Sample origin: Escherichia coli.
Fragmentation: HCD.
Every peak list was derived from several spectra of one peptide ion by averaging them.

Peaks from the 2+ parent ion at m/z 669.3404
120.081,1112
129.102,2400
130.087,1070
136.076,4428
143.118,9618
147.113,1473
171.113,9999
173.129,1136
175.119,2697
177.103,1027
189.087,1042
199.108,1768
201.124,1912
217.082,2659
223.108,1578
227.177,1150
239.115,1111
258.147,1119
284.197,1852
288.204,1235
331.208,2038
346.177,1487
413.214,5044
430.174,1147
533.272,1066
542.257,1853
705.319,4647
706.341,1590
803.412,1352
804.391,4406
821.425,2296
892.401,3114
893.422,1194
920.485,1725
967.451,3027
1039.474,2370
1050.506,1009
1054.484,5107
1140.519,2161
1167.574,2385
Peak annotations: y(1) at 147.113; y(3) at 413.214; y(4) at 542.257; y(5) at 705.319; y(6) at 804.391; y(7) at 967.451; y(8) at 1054.484; y(9) at 1167.574; b(2) at 171.113; b(3) at 284.197; y(1)-H2O at 129.102; y(1)-NH3 at 130.087; y(2)-H2O at 258.147; a(2) at 143.118; internal-LS-CO at 173.129; internal-LS at 201.124; internal-YEH at 430.174; immonium Y at 136.076
Assignment: AVLSYVYEHEK - high, 99%
Chemical formula: C62H92N14O19
Cleavages seen: 8 of 10